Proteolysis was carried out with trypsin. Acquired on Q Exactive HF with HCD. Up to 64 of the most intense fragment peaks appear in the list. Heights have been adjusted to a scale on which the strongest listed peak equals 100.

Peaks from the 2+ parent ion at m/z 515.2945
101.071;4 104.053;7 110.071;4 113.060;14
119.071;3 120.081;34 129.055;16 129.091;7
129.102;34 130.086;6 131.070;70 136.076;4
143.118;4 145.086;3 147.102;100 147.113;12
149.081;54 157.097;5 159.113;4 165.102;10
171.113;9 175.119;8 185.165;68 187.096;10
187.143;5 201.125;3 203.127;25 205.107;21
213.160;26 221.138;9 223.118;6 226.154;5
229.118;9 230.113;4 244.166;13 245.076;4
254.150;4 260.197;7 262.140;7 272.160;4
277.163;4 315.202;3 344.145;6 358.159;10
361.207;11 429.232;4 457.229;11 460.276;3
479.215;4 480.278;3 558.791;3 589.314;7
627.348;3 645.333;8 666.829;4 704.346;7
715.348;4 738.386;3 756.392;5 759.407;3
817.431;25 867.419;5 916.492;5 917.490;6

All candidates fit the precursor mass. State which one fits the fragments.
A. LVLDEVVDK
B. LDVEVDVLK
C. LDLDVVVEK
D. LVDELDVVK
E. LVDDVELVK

Answer A: LVLDEVVDK. Match counts for b and y ions: 9 for A, 5 for B, 4 for C, 6 for D and 4 for E.

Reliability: confident
Matched peaks: [(129.102, "y1-H2O"), (130.086, "y1-NH3"), (147.113, "y1"), (185.165, "a2"), (213.160, "b2"), (262.140, "y2"), (344.145, "DEV internal"), (358.159, "LDE internal"), (361.207, "y3"), (457.229, "VLDE internal"), (460.276, "y4"), (589.314, "y5"), (704.346, "y6"), (817.431, "y7"), (916.492, "y8"), (917.490, "y8 M+1")]